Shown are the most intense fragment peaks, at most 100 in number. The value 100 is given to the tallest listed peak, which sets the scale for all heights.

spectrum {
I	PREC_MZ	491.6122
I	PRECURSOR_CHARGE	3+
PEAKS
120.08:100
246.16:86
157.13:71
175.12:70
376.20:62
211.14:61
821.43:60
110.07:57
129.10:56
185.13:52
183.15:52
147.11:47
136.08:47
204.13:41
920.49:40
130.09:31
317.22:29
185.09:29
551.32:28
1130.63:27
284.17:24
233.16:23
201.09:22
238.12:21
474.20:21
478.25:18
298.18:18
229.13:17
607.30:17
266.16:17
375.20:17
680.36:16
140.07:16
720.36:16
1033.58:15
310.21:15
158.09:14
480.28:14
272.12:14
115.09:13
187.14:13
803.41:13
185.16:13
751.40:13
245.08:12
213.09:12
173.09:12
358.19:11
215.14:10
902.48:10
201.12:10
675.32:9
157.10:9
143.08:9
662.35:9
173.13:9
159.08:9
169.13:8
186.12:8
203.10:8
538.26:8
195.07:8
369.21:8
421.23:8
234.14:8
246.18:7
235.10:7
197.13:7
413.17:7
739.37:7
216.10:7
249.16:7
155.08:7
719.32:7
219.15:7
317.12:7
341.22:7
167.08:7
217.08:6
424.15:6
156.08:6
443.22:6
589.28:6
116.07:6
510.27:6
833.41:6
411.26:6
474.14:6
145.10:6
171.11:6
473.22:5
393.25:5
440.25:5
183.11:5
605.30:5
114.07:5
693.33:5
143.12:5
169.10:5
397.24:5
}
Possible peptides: {"LAASPLVTLEGHHK": 0.99}
PTMs: none
Matched intensity: 34%
Backbone bonds with an ion: 10 of 13
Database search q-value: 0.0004
Observed mass: 1471.815 Da
Fragment matches:
110.07 H immonium
129.10 y1-H2O
130.09 y1-NH3
147.11 y1
157.13 a2
185.13 b2
266.16 y2-H2O
284.17 y2
298.18 int. SPL
310.21 int. PLV
369.21 int. ASPL
397.24 int. SPLV
411.26 int. PLVT
421.23 y3
440.25 b5
478.25 y4
589.28 y5-H2O
607.30 y5
803.41 y7-H2O
821.43 y7
902.48 y8-H2O
920.49 y8
1033.58 y9
1130.63 y10

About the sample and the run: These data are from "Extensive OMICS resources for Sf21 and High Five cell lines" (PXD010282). Organisms in this study: Spodoptera frugiperda and Trichoplusia ni. Experimental condition: strain: Sf21; material: cells; extract: tryptic peptides, high pH reversed-phase prefractionated; method: MaxQuant Andromeda peak list, HCD FTMS. Digest: trypsin. Processing: isotope clusters collapsed and converted to charge 1; other peaks left as measured.